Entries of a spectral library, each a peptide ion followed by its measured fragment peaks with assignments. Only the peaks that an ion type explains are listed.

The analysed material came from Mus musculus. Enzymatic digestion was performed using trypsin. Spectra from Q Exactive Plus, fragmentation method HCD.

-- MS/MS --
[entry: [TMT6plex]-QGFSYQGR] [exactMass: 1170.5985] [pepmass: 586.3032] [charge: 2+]
# mz  abundance (%)  Ion
120.082  5  imm F
136.076  40  imm Y
158.093  19  y1-NH3
175.120  34  y1
215.113  7  y2-NH3
230.169  100  whole tag
232.141  5  y2
292.127  11  internal-GFS
330.232  13  a1
343.170  5  y3-NH3
358.227  18  b1
415.248  14  b2
534.321  11  a3
562.316  18  b3
577.795  7  parent-NH3^2
610.292  5  y5
621.352  5  a4
631.337  7  b4-H2O
649.347  31  b4
784.413  8  a5
812.408  9  b5
814.379  16  y7
Confidence in the match: 99%

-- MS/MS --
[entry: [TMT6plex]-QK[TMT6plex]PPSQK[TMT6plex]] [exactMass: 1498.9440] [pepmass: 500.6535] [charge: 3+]
# mz  abundance (%)  Ion
230.169  100  whole tag
330.233  10  a1
358.227  17  b1
358.246  24  b2^2
376.274  10  y1
393.238  11  y5^2
406.771  4  b3^2
494.982  4  parent-NH3^3
498.814  3  b5^2
504.332  5  y2
571.866  7  y6^2
591.364  6  y3
688.417  15  y4
715.481  4  b2
785.468  33  y5
Confidence in the match: 99%

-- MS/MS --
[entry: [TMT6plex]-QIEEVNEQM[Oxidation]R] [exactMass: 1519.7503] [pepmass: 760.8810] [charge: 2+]
# mz  abundance (%)  Ion
101.072  11  imm Q
102.056  11  imm E
112.087  11  imm R-NH3
158.093  31  y1-NH3
175.119  76  y1
230.170  100  whole tag
244.093  16  internal-NE
258.156  10  y2-CH4SO
330.234  32  a1
358.229  73  b1
386.215  21  y3-CH4SO
443.319  9  a2
471.313  23  b2
600.356  20  b3
728.371  10  y6-CH4SO
728.883  49  parent-CH4SO^2
828.468  16  b5
829.469  17  b5 13C
942.507  11  b6
943.511  13  b6 13C
986.453  11  y8-CH4SO
1071.548  10  b7
1072.552  12  b7 13C
1099.534  8  y9-CH4SO
Confidence in the match: 99%

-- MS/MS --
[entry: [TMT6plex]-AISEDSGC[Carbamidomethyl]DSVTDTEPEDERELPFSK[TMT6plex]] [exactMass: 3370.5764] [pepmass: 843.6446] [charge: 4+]
# mz  abundance (%)  Ion
133.042  26  imm C(cam)
185.055  11  internal-DS-H2O
199.070  11  internal-SE-H2O
199.107  10  internal-EP-CO
201.122  9  internal-IS
203.065  12  internal-DS
217.081  22  internal-SE
227.102  19  internal-EP
230.169  87  whole tag
245.075  11  internal-ED
276.063  9  internal-C[Carbamidomethyl]D
301.206  23  b1
342.128  19  internal-PED
376.274  38  y1
414.289  36  b2
463.305  25  y2
501.321  19  b3
553.327  16  y7^2
608.843  10  y8-H2O^2
610.374  12  y3
617.850  56  y8^2
630.363  32  b4
675.362  9  y9^2
707.425  53  y4
745.389  63  b5
788.410  100  y11^2
832.419  28  b6
852.932  11  y12^2
871.431  13  b7-H2O
889.441  39  b7
903.454  32  y13^2
903.957  41  y13^2 13C
960.968  27  y14^2
1002.485  12  y15-H2O^2
1011.491  66  y15^2
1049.470  10  b8
1061.021  11  y16^2
1164.496  19  b9
1233.516  23  b10-H2O
1251.530  11  b10
Confidence in the match: 99%

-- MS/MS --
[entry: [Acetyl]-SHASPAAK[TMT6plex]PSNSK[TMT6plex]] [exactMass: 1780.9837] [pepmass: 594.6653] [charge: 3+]
# mz  abundance (%)  Ion
110.071  89  imm H
181.108  7  internal-HA-CO
209.103  20  internal-HA
230.169  71  whole tag
239.113  14  a2
240.133  3  internal-PAA
249.097  51  b2-H2O
256.128  3  internal-ASP
267.108  100  b2
278.124  2  internal-HAS-H2O
296.134  6  internal-HAS
310.150  12  a3
320.134  6  b3-H2O
338.145  52  b3
376.274  6  y1
397.181  4  a4
407.167  9  b4-H2O
425.176  24  b4
429.300  3  internal-AK[TMT6plex]
463.307  7  y2
559.848  13  y6^2
577.351  4  y3
597.390  16  internal-PAAK[TMT6plex]
630.884  8  y8^2
664.380  6  y4
670.898  3  y9-NH3^2
679.411  66  y9^2
713.922  3  y10-H2O^2
722.927  35  y10^2
743.423  3  y5-H2O
749.442  4  y11-H2O^2
758.445  18  y11^2
761.432  62  y5
Confidence in the match: 99%

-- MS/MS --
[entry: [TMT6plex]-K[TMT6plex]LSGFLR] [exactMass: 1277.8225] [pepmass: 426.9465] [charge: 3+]
# mz  abundance (%)  Ion
112.087  9  imm R-NH3
120.081  28  imm F
158.092  23  y1-NH3
175.118  100  y1
230.169  55  whole tag
271.176  12  y2-NH3
294.217  15  b1^2
350.758  12  b2^2
394.273  24  b3^2
405.211  4  internal-LSGF
422.785  61  b4^2
492.292  3  y4
496.319  66  b5^2
552.859  16  b6^2
579.322  14  y5
692.407  18  y6
Confidence in the match: 99%